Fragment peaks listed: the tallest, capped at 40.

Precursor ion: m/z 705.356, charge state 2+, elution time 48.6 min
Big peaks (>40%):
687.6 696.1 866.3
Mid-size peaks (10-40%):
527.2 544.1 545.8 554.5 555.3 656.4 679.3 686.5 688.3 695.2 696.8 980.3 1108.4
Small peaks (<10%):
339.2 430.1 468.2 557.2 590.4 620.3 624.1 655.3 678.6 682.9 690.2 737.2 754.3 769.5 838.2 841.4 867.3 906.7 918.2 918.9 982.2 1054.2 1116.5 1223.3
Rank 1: WDQNPLTSESVK[+6.0201] [almost certain, 99%]
PTMs: a heavy SILAC label on K12
Chemical formula: C55[13C]6H94N16O22
Calculated monoisotopic mass: 1408.6930 Da
Matched intensity: 61%
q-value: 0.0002
Source protein: Phosphopentomutase (Pgm2, Q7TSV4)
Residues: 33-44
Taxon: Mus musculus
Order not fixed by the main ion series: S10-K12
Fragment ions:
339.2  y3+
430.1  b3+
468.2  y4+
527.2  b4-NH3+
544.1  b4+
545.8  y10-H2O++
555.3  y5+
624.1  b5-NH3+
656.4  y6+
696.1  p-H2O++
737.2  b6-NH3+
754.3  b6+
769.5  y7+
838.2  b7-NH3+
866.3  y8+
867.3  y8+ iso1
980.3  y9+
1054.2  b9-NH3+
1108.4  y10+
1223.3  y11+

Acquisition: Source organism: Mus musculus. Sample details: strain: TtT/GF; material: cultured cells; silac mix: vehicle (light) and SB431542 TGFβ receptor I inhibitor (heavy); fraction: fraction 2. The enzyme used for digestion was trypsin. The instrument was LTQ Orbitrap. The fragment scans are low resolution (about ±0.5 m/z).